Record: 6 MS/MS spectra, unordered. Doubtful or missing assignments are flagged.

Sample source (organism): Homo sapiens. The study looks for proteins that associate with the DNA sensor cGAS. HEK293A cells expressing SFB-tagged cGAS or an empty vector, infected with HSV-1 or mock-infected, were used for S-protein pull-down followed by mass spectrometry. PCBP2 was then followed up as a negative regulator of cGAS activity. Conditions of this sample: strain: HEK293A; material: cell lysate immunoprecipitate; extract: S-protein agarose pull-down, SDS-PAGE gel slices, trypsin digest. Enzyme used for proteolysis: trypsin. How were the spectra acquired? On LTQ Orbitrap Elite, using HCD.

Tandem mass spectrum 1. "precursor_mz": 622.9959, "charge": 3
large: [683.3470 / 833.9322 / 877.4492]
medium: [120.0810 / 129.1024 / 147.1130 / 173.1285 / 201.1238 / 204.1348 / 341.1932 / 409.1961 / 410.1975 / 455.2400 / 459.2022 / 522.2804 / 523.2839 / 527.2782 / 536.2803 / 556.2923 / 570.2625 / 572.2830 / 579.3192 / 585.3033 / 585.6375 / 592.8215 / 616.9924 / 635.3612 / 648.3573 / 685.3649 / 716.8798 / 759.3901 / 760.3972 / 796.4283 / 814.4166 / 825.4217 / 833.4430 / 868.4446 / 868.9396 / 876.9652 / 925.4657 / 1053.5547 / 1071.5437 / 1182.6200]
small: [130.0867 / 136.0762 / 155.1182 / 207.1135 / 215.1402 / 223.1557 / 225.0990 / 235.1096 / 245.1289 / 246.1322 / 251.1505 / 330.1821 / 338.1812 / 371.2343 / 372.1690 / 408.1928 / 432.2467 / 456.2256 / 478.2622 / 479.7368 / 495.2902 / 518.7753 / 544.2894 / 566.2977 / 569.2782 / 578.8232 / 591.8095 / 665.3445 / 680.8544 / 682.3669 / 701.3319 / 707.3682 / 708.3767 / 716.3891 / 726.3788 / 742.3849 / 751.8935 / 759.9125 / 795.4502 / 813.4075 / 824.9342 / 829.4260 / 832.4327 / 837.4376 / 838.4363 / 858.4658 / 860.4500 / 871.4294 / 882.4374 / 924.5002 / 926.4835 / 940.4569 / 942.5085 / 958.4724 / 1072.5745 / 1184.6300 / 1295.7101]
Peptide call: LSFSHIEKEILNN(deam)HGK (confidence 0.50); alternatively LSFSHIEKEILN(deam)NHGK (confidence 0.45)
Too few site-determining ions to place the modification firmly.
From protein: Cyclic GMP-AMP synthase (CGAS, Q8N884)
Organism: Homo sapiens
Neutral mass: 1865.966 Da
Labelled peaks (top candidate): imm. F at 120.0810, y1-H2O+ at 129.1024, y1-NH3+ at 130.0867, y1+ at 147.1130, a2+ at 173.1285, b2+ at 201.1238, y2+ at 204.1348, internal SF-CO at 207.1135, internal HI-CO at 223.1557, internal SH at 225.0990, internal SF at 235.1096, internal HI at 251.1505, b3-H2O+ at 330.1821, internal SHI at 338.1812, y3+ at 341.1932, internal FSH at 372.1690, y4+ at 456.2256, internal SFSH at 459.2022, y9-NH3++ at 518.7753, y9++ at 527.2782, b9++ at 536.2803, a5+ at 544.2894, y14+++ at 556.2923, y5+ at 570.2625, b5+ at 572.2830, y15+++ at 585.3033, y15+++ M+1 at 585.6375, y10++ at 591.8095, b10++ at 592.8215, prec-H2O+++ at 616.9924, y11++ at 648.3573, y6+ at 683.3470, b6+ at 685.3649, y12-NH3++ at 708.3767, y12++ at 716.8798, y13-NH3++ at 751.8935, y13++ at 760.3972, y7+ at 796.4283, b7+ at 814.4166, y14-H2O++ at 824.9342, y14-NH3++ at 825.4217, b14++ at 832.4327, y14++ at 833.9322, y15-H2O++ at 868.4446, y15-NH3++ at 868.9396, y15++ at 877.4492, b8-H2O+ at 924.5002, y8+ at 925.4657, b8+ at 942.5085, y9+ at 1053.5547, b9+ at 1071.5437, y10+ at 1182.6200, b10+ at 1184.6300, y11+ at 1295.7101

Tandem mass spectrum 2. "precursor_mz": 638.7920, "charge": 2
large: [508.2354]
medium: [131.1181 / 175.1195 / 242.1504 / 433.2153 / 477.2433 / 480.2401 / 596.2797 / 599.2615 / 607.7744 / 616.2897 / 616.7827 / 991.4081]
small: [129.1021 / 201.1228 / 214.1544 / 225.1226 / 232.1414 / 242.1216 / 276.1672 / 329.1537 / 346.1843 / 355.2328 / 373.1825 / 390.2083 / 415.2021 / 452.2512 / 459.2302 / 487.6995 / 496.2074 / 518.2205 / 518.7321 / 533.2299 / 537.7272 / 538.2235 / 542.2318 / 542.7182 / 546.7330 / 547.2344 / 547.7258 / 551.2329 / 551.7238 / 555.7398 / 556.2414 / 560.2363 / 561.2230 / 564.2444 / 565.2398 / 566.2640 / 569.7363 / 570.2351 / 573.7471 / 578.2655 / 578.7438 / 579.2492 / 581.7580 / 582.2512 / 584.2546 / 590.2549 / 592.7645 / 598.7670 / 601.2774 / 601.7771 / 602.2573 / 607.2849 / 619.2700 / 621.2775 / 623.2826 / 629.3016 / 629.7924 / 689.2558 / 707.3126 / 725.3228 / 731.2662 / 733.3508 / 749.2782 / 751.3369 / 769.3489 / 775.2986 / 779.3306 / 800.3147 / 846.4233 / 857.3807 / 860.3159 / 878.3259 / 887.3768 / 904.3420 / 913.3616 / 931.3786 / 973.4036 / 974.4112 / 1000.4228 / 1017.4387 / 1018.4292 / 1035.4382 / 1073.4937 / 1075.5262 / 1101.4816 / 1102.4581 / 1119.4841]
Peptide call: IQLEEYSNTR plus an aluminium ion in place of three protons (+23.958 Da), site not determined (confidence 0.90)
From protein: Cyclic GMP-AMP synthase (CGAS, Q8N884)
Organism: Homo sapiens
Neutral mass: 1275.569 Da
Labelled peaks: y1+ at 175.1195, a2+ at 214.1544, b2-NH3+ at 225.1226, b2+ at 242.1504, y2+ at 276.1672, b3+ at 355.2328, y3-NH3+ at 373.1825, y3+ at 390.2083, y4-H2O+ at 459.2302, y4+ at 477.2433, a4+ at 480.2401, b4+ at 508.2354, y8++ at 518.2205, y9++ at 582.2512, b5-H2O+ at 619.2700, y5-NH3+ at 623.2826, prec-H2O++ at 629.7924, y6-H2O+ at 751.3369, y6+ at 769.3489, b7+ at 887.3768, y7-H2O+ at 904.3420, y8+ at 1035.4382, b9+ at 1102.4581

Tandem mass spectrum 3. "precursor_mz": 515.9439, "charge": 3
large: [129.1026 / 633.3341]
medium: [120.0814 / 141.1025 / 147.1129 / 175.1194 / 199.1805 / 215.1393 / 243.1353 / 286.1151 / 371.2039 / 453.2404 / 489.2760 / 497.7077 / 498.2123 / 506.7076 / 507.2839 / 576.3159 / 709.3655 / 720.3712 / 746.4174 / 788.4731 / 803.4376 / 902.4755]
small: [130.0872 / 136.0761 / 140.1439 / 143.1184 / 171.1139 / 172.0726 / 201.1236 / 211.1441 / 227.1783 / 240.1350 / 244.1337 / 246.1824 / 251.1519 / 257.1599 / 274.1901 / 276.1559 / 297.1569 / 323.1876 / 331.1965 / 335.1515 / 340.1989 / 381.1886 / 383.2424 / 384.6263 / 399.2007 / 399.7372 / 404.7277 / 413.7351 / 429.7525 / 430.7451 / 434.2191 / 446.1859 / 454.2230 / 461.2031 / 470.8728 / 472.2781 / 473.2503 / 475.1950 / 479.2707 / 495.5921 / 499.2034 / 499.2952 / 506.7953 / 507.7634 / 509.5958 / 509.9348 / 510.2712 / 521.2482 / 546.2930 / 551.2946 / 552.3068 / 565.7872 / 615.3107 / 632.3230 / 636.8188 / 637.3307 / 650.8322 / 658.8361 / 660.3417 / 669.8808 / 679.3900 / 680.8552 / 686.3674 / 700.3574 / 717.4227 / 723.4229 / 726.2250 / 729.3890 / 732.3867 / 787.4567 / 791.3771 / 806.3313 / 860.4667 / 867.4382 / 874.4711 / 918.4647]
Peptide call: KH(cam)LDKFSSYHVK (confidence 0.55); alternatively K(cam)HLDKFSSYHVK (confidence 0.10); alternatively (cam)-KHLDKFSSYHVK (confidence 0.05)
Too few site-determining ions to place the modification firmly.
Neutral mass: 1544.810 Da
Labelled peaks (top candidate): imm. F at 120.0814, y1-H2O+ at 129.1026, y1-NH3+ at 130.0872, imm. Y at 136.0761, y1+ at 147.1129, y2+ at 246.1824, b4++ at 276.1559, b2+ at 323.1876, b5-H2O++ at 331.1965, b5++ at 340.1989, y3+ at 383.2424, b6-H2O++ at 404.7277, b6++ at 413.7351, y7++ at 434.2191, y11+++ at 473.2503, internal SSYH at 475.1950, prec-H2O+++ at 509.9348, prec-NH3+++ at 510.2712, y4+ at 546.2930, b4+ at 551.2946, y5+ at 633.3341, b10++ at 650.8322, b5+ at 679.3900, b11++ at 700.3574, y11++ at 709.3655, y6+ at 720.3712, y7+ at 867.4382

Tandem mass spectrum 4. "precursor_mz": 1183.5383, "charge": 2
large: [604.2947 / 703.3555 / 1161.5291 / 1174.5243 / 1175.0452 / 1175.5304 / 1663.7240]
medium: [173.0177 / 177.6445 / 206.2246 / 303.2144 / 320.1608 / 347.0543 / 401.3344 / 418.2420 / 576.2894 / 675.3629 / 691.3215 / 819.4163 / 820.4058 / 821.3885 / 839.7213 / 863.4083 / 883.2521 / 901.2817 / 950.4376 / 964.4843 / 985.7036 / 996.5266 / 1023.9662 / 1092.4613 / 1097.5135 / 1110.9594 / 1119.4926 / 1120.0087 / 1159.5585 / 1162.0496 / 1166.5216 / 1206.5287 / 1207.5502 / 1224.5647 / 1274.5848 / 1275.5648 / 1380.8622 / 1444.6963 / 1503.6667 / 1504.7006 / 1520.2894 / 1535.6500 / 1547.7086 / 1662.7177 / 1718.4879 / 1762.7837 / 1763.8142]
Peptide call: TAFFHVC(cam)TQN(deam)PQDSQWDRK (confidence 0.80); alternatively TAFFHVC(cam)TQNPQ(deam)DSQWDRK (confidence 0.05); alternatively TAFFHVC(cam)TQ(deam)NPQDSQWDRK (confidence 0.05)
Too few site-determining ions to place the modification firmly.
From protein: Cyclic GMP-AMP synthase (CGAS, Q8N884)
Organism: Homo sapiens
Neutral mass: 2365.062 Da
Labelled peaks (top candidate): y2+ at 303.2144, b3+ at 320.1608, y3+ at 418.2420, b5+ at 604.2947, a6+ at 675.3629, b6+ at 703.3555, y6+ at 819.4163, b7+ at 863.4083, y15++ at 950.4376, y16++ at 1023.9662, y17++ at 1097.5135, y9+ at 1159.5585, prec-H2O++ at 1174.5243, prec-NH3++ at 1175.0452, b10+ at 1207.5502, y10+ at 1274.5848, y12+ at 1503.6667, y13+ at 1663.7240, b15+ at 1762.7837

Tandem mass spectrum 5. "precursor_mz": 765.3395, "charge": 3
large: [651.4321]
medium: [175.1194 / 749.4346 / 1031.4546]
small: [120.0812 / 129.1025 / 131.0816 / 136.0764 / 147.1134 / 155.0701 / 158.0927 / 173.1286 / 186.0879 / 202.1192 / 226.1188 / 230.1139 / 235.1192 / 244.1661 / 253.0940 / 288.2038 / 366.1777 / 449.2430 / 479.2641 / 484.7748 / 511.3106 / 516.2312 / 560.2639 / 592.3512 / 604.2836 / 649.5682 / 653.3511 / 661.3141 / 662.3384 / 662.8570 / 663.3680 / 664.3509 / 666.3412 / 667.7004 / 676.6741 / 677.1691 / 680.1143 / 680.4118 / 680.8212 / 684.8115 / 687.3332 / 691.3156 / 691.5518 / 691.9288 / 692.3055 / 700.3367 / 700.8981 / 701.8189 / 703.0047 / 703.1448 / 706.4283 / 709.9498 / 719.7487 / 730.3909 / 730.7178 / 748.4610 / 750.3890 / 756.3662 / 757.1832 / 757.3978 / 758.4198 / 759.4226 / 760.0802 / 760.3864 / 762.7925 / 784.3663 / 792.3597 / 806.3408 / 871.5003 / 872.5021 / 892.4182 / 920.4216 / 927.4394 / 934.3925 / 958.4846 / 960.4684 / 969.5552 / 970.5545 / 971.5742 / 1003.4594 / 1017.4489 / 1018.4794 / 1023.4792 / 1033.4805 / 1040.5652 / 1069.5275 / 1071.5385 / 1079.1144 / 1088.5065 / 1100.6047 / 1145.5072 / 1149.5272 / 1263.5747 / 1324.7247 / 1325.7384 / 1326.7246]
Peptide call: (cam)-TAFFHVC(cam)TQNPQDSQWDR (confidence 0.70)
Neutral mass: 2292.997 Da
Labelled peaks: imm. F at 120.0812, a1+ at 131.0816, y1-NH3+ at 158.0927, y1+ at 175.1194, a2+ at 202.1192, b2+ at 230.1139, y8++ at 516.2312, y4+ at 604.2836, b5+ at 661.3141, b11++ at 680.8212, y5+ at 691.3156, b6+ at 760.3864, y6+ at 806.3408, a7+ at 892.4182, b7+ at 920.4216, y7+ at 934.3925, b8-H2O+ at 1003.4594, y8+ at 1031.4546, y9+ at 1145.5072, b9+ at 1149.5272, b10+ at 1263.5747

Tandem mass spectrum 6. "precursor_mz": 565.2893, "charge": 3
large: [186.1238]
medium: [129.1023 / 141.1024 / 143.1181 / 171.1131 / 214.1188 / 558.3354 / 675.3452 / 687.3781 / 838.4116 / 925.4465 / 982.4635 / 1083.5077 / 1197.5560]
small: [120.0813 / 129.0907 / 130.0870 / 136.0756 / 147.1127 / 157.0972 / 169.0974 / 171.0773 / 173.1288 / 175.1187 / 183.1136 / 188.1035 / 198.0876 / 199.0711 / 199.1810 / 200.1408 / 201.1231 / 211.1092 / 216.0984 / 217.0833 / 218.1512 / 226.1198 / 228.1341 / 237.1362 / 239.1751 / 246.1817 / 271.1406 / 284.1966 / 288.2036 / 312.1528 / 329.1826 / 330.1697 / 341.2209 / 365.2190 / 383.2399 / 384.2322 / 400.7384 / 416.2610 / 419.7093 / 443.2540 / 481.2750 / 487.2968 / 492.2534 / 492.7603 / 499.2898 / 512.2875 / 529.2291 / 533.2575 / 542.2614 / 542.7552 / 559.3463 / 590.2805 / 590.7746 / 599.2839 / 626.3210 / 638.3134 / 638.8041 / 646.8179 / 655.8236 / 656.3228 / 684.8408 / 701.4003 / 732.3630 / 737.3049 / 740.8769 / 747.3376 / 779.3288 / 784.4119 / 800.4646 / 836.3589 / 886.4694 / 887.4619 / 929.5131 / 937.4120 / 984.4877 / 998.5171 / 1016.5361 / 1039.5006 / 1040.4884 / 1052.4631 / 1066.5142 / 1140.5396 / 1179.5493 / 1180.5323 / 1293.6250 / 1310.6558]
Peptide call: not identified
Neutral mass: 1692.846 Da